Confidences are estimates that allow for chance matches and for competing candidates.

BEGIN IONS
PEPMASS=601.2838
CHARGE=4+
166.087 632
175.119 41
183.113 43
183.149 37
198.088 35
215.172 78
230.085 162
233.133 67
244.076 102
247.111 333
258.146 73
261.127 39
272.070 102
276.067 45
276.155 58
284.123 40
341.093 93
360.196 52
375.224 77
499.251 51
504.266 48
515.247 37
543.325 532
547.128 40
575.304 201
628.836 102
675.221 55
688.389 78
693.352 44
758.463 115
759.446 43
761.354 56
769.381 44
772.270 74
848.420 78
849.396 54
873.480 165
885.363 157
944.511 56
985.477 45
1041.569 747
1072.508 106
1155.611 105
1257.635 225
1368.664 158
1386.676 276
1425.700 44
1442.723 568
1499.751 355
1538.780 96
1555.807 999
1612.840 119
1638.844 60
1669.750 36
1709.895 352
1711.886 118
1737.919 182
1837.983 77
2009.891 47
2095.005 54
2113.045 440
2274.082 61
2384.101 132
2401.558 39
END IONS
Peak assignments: 276.155: y_2+ | 375.224: y_3+ | 504.266: y_4+ | 575.304: y_5+ | 688.389: y_6+ | 848.420: y_7+ | 985.477: y_8+ | 1072.508: y_9+ | 1257.635: y_10+ | 1386.676: y_11+ | 1499.751: y_12+ | 1612.840: y_13+ | 1709.895: y_14+ | 1837.983: y_15+ | 2113.045: y_17+ | 258.146: y_2-H2O+ | 1368.664: y_11-H2O+ | 272.070: b_2-H2O+ | 547.128: b_4-H2O+ | 675.221: b_5-H2O+ | 772.270: b_6-H2O+ | 885.363: b_7-H2O+ | 2009.891: b_16-H2O+
Call: EC[Carbamidomethyl]C[Carbamidomethyl]DKPLLEK[Carbamidomethyl]SHC[Carbamidomethyl]IAEVEK
Confidence: 85%
Mods: carbamidomethylation on C2, carbamidomethylation on C3, carbamidomethylation on K10 and carbamidomethylation on C13 | Error: -0.6 ppm | Matched intensity: 34% | Precursor neutral mass: 2401.106 Da

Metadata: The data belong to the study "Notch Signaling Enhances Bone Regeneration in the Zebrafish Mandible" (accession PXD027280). Organism of origin: Danio rerio. Sample conditions: material: regenerating mandible tissue. The enzyme used for digestion was trypsin. What were the spectra measured on? Q Exactive HF. Peaks come from MaxQuant's processed lists, in which most multiply charged fragments are given as 1+.